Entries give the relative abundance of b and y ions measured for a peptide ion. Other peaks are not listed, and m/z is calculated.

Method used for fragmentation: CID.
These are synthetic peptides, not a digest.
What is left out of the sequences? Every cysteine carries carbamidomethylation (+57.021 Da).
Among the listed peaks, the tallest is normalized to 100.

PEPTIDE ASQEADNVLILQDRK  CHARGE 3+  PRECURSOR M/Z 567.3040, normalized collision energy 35
159.08 1 b2
287.14 2 b3
303.21 5 y2
330.20 1 y5²⁺
386.74 1 y6²⁺
416.18 5 b4
418.24 1 y3
443.28 1 y7²⁺
487.21 2 b5
492.81 1 y8²⁺
546.30 3 y4
549.84 5 y9²⁺
602.24 1 b6
607.35 19 y10²⁺
642.87 56 y11²⁺
659.38 1 y5
707.39 100 y12²⁺
716.28 1 b7
771.42 58 y13²⁺
772.47 5 y6
777.40 1 b14²⁺
814.93 4 y14²⁺
815.35 4 b8
885.55 1 y7
928.44 1 b9
1041.52 1 b10
1154.61 1 b11
1413.77 1 y12

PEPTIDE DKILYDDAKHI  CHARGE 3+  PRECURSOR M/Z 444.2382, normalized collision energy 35
132.10 4 y1
199.13 7 y3²⁺
234.65 57 y4²⁺
235.65 1 b4²⁺
244.13 15 b2
269.16 11 y2
292.16 30 y5²⁺
317.18 1 b5²⁺
349.68 9 y6²⁺
357.21 17 b3
374.70 2 b6²⁺
397.26 6 y3
431.21 25 y7²⁺
467.73 1 b8²⁺
468.29 7 y4
470.30 16 b4
487.75 97 y8²⁺
544.29 100 y9²⁺
583.32 13 y5
600.31 17 b10²⁺
608.34 2 y10²⁺
633.36 6 b5
698.35 14 y6
748.39 11 b6
861.41 15 y7
863.41 14 b7
934.45 1 b8
974.49 1 y8
1062.55 2 b9

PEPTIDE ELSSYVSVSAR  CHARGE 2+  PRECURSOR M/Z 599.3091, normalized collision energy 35
175.12 1 y1
243.13 6 b2
246.16 8 y2
330.17 2 b3
333.19 56 y3
391.21 1 y7²⁺
417.20 1 b4
432.26 20 y4
434.73 1 y8²⁺
478.25 4 y9²⁺
519.29 100 y5
580.26 12 b5
618.36 78 y6
679.33 12 b6
766.36 4 b7
781.42 24 y7
865.43 6 b8
868.45 15 y8
952.46 2 b9
955.48 38 y9
1023.50 1 b10
1068.57 1 y10

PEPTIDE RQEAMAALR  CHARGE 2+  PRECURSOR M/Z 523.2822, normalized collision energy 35
175.12 39 y1
215.64 1 y4²⁺
243.13 1 b4²⁺
281.16 1 y5²⁺
285.17 7 b2
288.20 4 y2
308.65 1 b5²⁺
344.17 6 b6²⁺
359.24 6 y3
379.68 7 b7²⁺
381.20 1 y7²⁺
414.21 34 b3
430.28 8 y4
436.23 9 b8²⁺
445.23 1 y8²⁺
485.25 14 b4
561.32 8 y5
616.29 19 b5
632.35 67 y6
687.32 38 b6
758.36 90 b7
761.40 32 y7
871.45 100 b8
889.46 77 y8

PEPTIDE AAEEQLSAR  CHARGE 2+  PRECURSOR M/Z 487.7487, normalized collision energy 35
143.08 5 b2
175.12 8 y1
223.64 1 y4²⁺
246.16 34 y2
272.12 12 b3
287.67 2 y5²⁺
333.19 100 y3
352.19 1 y6²⁺
401.17 21 b4
416.71 40 y7²⁺
446.27 48 y4
452.23 10 y8²⁺
529.23 21 b5
574.33 33 y5
642.31 40 b6
703.37 48 y6
729.34 19 b7
800.38 7 b8
832.42 34 y7
903.45 1 y8

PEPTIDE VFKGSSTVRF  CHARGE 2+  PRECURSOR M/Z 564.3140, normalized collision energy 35
166.09 1 y1
247.14 4 b2
260.15 1 b5²⁺
305.17 3 y5²⁺
322.19 6 y2
354.19 1 b7²⁺
375.24 3 b3
377.20 1 y7²⁺
421.26 2 y3
432.26 19 b4
441.25 100 y8²⁺
481.77 16 b9²⁺
514.78 30 y9²⁺
519.29 3 b5
522.30 4 y4
606.32 2 b6
609.34 9 y5
696.37 14 y6
707.37 1 b7
753.39 96 y7
806.44 2 b8
881.48 24 y8
962.54 1 b9
1028.55 1 y9

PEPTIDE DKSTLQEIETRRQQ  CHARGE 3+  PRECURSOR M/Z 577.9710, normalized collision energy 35
166.08 1 b3²⁺
216.12 1 y3²⁺
216.61 1 b4²⁺
244.13 3 b2
273.15 1 b5²⁺
275.14 1 y2
294.17 1 y4²⁺
331.16 1 b3
337.18 1 b6²⁺
344.70 5 y5²⁺
401.70 1 b7²⁺
409.22 1 y6²⁺
431.24 1 y3
432.21 1 b4
458.24 1 b8²⁺
465.76 6 y7²⁺
522.76 1 b9²⁺
530.28 2 y8²⁺
545.29 1 b5
573.29 1 b10²⁺
587.34 1 y4
594.31 5 y9²⁺
650.85 7 y10²⁺
651.34 7 b11²⁺
673.35 1 b6
688.38 1 y5
701.38 14 y11²⁺
729.39 1 b12²⁺
744.89 100 y12²⁺
793.42 1 b13²⁺
802.39 1 b7
808.94 1 y13²⁺
817.43 1 y6
915.48 1 b8
930.51 1 y7
1044.52 1 b9
1059.55 1 y8
1301.67 1 b11